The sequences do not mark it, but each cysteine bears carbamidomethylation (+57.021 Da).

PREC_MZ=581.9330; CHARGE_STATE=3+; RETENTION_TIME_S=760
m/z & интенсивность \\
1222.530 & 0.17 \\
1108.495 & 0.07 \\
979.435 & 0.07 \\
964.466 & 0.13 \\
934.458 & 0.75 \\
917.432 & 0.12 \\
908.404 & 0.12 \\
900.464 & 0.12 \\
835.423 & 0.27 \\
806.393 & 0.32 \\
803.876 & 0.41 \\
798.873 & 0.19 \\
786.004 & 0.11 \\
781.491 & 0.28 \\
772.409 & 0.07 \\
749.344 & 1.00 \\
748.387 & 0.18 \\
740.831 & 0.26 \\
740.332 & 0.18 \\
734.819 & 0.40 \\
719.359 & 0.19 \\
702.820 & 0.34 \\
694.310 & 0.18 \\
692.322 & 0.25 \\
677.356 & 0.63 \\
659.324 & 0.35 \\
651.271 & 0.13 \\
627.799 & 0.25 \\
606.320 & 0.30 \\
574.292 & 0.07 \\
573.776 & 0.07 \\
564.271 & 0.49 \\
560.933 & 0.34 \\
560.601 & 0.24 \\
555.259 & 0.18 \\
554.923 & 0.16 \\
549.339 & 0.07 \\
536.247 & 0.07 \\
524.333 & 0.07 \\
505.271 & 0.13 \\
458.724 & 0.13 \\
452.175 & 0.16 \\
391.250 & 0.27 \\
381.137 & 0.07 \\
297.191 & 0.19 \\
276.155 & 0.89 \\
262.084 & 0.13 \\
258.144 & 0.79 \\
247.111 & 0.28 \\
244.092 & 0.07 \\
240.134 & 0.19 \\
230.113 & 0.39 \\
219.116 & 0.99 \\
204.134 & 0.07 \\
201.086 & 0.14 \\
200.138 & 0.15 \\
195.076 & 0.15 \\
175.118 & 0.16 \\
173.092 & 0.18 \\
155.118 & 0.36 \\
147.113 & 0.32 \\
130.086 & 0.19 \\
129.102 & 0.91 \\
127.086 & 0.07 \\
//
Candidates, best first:
- M[Oxidation]VNEAEKYRSEDEK	0.90
Modified residues: oxidation on M1 | Chemical formula: C71H114N20O29S | Error: -0.5 ppm | Intensity explained: 46% | Bond coverage: 6 of 13 | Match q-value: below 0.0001 | From protein: Heat shock 70 kDa protein cognate 4 (100114493, A0A7M6UWG2) | Location: 518-531 | Protein's organism: Nasonia vitripennis | Observed mass: 1742.777 Da
Marked peaks: y(1)-18 at 129.102; y(1)-17 at 130.086; y(1) at 147.113; a(2) at 219.116; b(2) at 247.111; y(2)-18 at 258.144; y(2) at 276.155; internal YRSE at 536.247; p-64^3 at 560.601; p-64^3 13C at 560.933; y(10)^2 at 627.799; y(11)^2 at 692.322; b(12)^2 at 734.819; y(12)-18^2 at 740.332; y(12)-17^2 at 740.831; y(12)^2 at 749.344; y(13)^2 at 798.873; y(7)-18 at 908.404; b(8)-64 at 917.432

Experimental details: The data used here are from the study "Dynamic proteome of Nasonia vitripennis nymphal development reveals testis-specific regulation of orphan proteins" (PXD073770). Sample: Nasonia vitripennis. Digestion: trypsin. For these measurements the instrument was Q Exactive HF.